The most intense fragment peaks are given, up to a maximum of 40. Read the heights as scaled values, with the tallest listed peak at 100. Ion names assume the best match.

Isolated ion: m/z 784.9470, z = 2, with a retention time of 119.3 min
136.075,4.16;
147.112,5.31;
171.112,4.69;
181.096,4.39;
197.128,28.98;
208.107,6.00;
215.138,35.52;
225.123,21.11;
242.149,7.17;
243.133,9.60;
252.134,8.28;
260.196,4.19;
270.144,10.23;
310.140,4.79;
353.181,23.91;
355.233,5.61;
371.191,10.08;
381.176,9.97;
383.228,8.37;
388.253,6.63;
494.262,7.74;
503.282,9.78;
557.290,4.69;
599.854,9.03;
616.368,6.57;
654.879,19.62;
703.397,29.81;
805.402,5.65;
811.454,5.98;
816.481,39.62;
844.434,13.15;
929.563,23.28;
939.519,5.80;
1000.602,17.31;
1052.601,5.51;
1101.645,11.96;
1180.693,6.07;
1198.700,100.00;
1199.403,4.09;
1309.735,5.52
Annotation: y1 +K = 147.11 | y2 +I = 260.20 | y3 +Q = 388.25 | y4 +D = 503.28 | y5 +L = 616.37 | y6 +S = 703.40 | y7 +L = 816.48 | y8 +I = 929.56 | y9 +A = 1000.60 | y10 +T = 1101.65 | y11 +P = 1198.70 | y11^2 = 599.85 | b2 +EI = 243.13 | b3 +Q = 371.19 | y11-H2O = 1180.69 | y12-NH3 = 1309.74 | y12-H2O^2 = 654.88 | b2-H2O = 225.12 | b3-H2O = 353.18 | a2 = 215.14 | internal IQ = 242.15 | internal PTA-H2O = 252.13 | internal PTA = 270.14 | internal PTAI = 383.23
Putative peptide: EIQPTAILSLDQIK, probability 99%
Modifications: none
Formula: C70H121N17O23
Mass error: -1.7 ppm
Explained intensity: 78%
Bond coverage: 12 of 13
Protein: Protein sprouty homolog 1 (SPRY1, O43609)
Protein's organism: Homo sapiens

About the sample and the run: Sample species: Homo sapiens. Sample conditions: material: retinal pigment epithelium, organelle-enriched fraction; clinical group: early AMD (Minnesota Grading System stage 2). Proteolysis was carried out with trypsin. The experiment used Orbitrap Fusion Lumos as its mass spectrometer.